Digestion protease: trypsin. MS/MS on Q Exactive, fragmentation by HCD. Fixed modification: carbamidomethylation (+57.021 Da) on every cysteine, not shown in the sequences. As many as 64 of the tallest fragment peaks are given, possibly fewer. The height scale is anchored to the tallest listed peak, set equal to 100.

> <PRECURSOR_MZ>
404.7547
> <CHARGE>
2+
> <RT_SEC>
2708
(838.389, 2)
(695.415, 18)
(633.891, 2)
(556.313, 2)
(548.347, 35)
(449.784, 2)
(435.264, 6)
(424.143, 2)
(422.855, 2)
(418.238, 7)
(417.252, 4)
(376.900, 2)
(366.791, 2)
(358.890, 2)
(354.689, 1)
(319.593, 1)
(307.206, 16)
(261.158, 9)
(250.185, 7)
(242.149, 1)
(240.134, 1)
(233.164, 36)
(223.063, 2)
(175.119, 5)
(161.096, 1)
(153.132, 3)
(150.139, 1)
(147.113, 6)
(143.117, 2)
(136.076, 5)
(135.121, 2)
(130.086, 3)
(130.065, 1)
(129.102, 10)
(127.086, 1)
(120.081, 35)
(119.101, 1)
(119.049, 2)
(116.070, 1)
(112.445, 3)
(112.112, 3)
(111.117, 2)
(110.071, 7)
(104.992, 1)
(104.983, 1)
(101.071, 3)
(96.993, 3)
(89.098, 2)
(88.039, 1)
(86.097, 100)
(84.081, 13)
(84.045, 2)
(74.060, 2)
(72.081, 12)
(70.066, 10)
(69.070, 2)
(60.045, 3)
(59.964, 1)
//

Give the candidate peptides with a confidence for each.
LFLQGPK[Label:13C(6)]
How sure: 99%

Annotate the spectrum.
70.066	imm(P)
84.045	imm(Q-NH3)
86.097	imm(L/I)
101.071	imm(Q)
120.081	imm(F)
135.121	y(1)-H2O
153.132	y(1)
233.164	a(2)
242.149	internal LQ
250.185	y(2)
261.158	b(2)
307.206	y(3)
417.252	y(4)-H2O
418.238	y(4)-NH3
435.264	y(4)
548.347	y(5)
695.415	y(6)

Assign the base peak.
Ion: imm(L/I). m/z: 86.097. Corresponds to the immonium ion of leucine or isoleucine.

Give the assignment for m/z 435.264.
m/z 435.264 is labelled y(4), which refers to the last 4 residues (QGPK), charge 1+.

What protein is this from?
Pyruvate carboxylase, mitochondrial (Pc, Q05920), residues 1037 to 1043; the same sequence is also encoded elsewhere (other genes: 1).